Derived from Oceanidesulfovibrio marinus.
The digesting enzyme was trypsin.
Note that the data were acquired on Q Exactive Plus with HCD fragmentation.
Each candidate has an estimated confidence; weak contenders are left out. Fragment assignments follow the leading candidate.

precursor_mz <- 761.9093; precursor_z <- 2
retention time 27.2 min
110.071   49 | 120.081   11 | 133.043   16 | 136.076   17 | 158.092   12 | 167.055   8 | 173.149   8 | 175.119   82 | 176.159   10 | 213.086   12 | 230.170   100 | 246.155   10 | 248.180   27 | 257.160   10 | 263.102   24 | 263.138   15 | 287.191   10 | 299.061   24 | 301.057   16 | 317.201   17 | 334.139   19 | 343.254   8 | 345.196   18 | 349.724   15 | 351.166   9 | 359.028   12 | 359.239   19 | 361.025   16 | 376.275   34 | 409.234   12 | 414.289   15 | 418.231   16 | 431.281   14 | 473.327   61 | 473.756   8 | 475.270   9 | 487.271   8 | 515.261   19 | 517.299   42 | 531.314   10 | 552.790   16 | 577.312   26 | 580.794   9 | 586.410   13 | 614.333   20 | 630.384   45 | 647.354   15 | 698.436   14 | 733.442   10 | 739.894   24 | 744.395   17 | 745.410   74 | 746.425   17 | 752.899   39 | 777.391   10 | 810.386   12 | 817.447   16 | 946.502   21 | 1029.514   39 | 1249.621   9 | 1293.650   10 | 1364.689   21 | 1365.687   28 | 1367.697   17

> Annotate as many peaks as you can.
y1 175.119; y5 577.312; y7 777.391; b1 317.201; b3 475.270; b5 647.354; b6 746.425; b8 946.502; b11 1249.621; y1-17 158.092; y2-17 257.160; precursor-18(2+) 752.899; cleaved tag 230.170

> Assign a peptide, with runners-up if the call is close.
(+229.16)-SGTTAVAEMTAVR, very strong

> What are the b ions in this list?
b1, b3, b5, b6, b8 and b11.

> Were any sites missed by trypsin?
Missed sites: 0.

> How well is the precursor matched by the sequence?
The error is +1.1 ppm relative to the theoretical m/z of 761.9085.